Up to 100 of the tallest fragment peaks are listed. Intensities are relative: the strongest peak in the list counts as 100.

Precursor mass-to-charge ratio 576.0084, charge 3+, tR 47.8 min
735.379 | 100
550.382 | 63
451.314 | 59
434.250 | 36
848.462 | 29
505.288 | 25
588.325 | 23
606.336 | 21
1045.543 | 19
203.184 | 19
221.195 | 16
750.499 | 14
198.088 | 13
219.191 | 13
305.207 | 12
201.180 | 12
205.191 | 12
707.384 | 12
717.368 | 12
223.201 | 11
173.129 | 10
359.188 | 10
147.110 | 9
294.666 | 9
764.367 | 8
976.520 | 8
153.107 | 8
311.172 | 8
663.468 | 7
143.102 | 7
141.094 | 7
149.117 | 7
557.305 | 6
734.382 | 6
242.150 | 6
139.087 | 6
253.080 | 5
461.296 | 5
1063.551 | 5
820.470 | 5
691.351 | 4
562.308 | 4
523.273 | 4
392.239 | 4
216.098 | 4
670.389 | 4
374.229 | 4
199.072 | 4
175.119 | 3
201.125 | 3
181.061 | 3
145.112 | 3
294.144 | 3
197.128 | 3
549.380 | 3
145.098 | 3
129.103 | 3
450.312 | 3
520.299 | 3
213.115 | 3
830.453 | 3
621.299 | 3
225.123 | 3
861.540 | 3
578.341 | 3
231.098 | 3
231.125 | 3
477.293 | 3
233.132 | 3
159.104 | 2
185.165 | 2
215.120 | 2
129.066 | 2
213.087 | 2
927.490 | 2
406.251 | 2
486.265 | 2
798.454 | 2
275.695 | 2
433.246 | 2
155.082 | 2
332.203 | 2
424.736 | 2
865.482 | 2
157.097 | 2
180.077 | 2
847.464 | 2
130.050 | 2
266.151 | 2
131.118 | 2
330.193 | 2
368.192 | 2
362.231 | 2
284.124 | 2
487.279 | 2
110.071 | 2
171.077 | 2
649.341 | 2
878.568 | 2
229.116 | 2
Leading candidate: [iTRAQ8plex]-EATELQSIVK[iTRAQ8plex] [almost certain]
Modifications: an iTRAQ 8-plex tag on the N-terminus and an iTRAQ 8-plex tag on K10; Formula: C62[13C]14H132N18[15N]2O24; Monoisotopic mass: 1725.0134 Da; Bond coverage: 9 of 9; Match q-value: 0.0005; Observed mass: 1725.003 Da; Stretches of unproven order: none
Matched peaks: 735.379 b4, 550.382 y2, 451.314 y1, 434.250 b1, 848.462 b5, 505.288 b2, 588.325 b3-H2O, 606.336 b3, 1045.543 b7-H2O, 750.499 y4, 198.088 int. QS-H2O, 707.384 a4, 717.368 b4-H2O, 976.520 b6, 663.468 y3, 242.150 int. LQ, 1063.551 b7, 820.470 a5, 216.098 int. QS, 374.229 y7^3, 830.453 b5-H2O, 861.540 y5-NH3, 578.341 a3, 231.098 int. TE, 477.293 a2, 213.087 int. TE-H2O, 275.695 y2^2, 487.279 b2-H2O

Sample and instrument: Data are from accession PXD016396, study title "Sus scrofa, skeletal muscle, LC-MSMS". Species: Sus scrofa domesticus. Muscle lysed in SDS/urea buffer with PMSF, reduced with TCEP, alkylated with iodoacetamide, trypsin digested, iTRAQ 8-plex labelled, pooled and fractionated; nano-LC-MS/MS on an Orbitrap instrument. Recorded for this sample: run type: fraction series; strain: Duroc x Landrace x Large White crossbred; material: longissimus dorsi skeletal muscle; multiplexed diets: control (1.31% lysine), lysine deficiency (0.83% lysine), lysine rescue, pooled reference; fraction: 10. Protease for the digest: trypsin. The mass spectrometer used was Orbitrap Fusion, with HCD as the fragmentation method.